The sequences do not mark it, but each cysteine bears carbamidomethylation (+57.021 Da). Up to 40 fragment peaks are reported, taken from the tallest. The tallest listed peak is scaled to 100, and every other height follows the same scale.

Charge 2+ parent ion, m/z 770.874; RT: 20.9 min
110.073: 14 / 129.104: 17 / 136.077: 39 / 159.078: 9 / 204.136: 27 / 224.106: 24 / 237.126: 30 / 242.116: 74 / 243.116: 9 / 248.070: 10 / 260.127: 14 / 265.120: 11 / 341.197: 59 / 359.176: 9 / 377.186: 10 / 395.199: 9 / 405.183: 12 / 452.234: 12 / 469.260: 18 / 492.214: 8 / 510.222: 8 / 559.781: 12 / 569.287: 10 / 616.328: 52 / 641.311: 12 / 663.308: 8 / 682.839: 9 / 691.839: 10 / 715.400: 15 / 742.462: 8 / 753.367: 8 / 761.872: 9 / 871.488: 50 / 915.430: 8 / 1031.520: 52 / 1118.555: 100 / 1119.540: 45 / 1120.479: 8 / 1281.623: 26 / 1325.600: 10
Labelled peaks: 204.136 [y2], 341.197 [y3], 469.260 [y4], 616.328 [y5], 715.400 [y6], 871.488 [y8], 1031.520 [y9], 1118.555 [y10], 559.781 [y10^2], 1281.623 [y11], 641.311 [y11^2], 691.839 [y12^2], 159.078 [b2], 260.127 [b3], 510.222 [b5], 129.104 [y1-H2O], 452.234 [y4-NH3], 682.839 [y12-H2O^2], 242.116 [b3-H2O], 405.183 [b4-H2O], 492.214 [b5-H2O], 761.872 [precursor-H2O^2], 237.126 [internal-TY-CO], 265.120 [internal-TY], 110.073 [imm. H], 136.077 [imm. Y]
Leading candidate: GTTYSCVGVFQHGK
Match confidence: near certain
PTMs: only the fixed ones | Formula: C67H101N19O21S | Calculated monoisotopic mass: 1539.7140 Da | Bond coverage: 10 of 13 | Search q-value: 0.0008 | Precursor neutral mass: 1539.733 Da | Specificity: one end was not made by the enzyme | Residues whose order the peaks leave open: G1-T2, V7-G8, G13-K14

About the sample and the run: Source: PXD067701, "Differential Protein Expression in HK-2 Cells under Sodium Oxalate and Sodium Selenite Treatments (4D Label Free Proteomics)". The sample derives from Homo sapiens. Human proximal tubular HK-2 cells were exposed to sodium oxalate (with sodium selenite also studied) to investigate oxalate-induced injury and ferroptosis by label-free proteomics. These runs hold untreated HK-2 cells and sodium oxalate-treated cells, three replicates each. Recorded for this sample: strain: HK-2; material: cells. Protein digestion was performed with trypsin. Instrument: Q Exactive; fragmentation: HCD.